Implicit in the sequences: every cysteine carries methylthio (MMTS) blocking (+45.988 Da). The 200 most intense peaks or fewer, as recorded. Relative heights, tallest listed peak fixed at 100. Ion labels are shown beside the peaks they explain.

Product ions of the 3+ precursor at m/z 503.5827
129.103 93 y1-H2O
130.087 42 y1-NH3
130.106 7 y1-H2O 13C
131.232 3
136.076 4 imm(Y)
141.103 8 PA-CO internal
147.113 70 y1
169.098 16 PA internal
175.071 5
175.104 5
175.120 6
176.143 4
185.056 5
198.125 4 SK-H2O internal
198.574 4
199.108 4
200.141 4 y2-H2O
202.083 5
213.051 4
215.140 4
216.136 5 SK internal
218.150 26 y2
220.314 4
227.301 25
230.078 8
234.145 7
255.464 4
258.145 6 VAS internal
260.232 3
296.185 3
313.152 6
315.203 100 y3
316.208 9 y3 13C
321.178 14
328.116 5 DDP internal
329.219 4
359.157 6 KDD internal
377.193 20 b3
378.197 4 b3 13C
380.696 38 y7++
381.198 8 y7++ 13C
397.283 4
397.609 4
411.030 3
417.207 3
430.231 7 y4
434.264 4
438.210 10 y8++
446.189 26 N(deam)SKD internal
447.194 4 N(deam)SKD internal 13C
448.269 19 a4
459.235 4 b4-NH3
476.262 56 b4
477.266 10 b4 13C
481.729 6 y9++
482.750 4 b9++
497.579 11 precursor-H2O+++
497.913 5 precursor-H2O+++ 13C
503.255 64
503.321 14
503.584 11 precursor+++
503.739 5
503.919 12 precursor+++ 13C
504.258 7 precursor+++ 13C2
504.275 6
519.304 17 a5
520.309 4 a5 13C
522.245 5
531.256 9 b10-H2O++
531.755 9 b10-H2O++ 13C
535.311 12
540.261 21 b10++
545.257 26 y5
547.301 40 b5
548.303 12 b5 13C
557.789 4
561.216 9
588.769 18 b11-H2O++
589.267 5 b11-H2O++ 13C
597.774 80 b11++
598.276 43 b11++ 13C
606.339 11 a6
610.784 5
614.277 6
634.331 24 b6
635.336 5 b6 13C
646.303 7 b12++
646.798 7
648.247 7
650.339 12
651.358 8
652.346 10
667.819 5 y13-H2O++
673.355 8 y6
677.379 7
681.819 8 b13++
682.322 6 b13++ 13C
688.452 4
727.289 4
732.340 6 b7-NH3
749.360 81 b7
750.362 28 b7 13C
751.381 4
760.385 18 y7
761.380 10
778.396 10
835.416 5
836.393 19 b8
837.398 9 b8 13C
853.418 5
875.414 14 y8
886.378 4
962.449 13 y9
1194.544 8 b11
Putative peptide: RGYVASN(deam)SKDDPAK
Match probability: 0.99
PTMs: deamidation on N7; Chemical formula: C63H101N19O24; Calculated monoisotopic mass: 1507.7267 Da; Explained intensity: 77%; Bond coverage: 11 of 13; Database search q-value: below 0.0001

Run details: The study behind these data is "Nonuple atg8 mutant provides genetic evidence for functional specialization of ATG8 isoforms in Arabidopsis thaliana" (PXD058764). The sample is from Arabidopsis thaliana. Sample details: strain: Col-0; material: seedlings, 7-day-old; extract: streptavidin pull-down of biotinylated proteins, on-bead trypsin digest. Enzymatic digestion was performed using trypsin. Instrument: Orbitrap Exploris 480, HCD.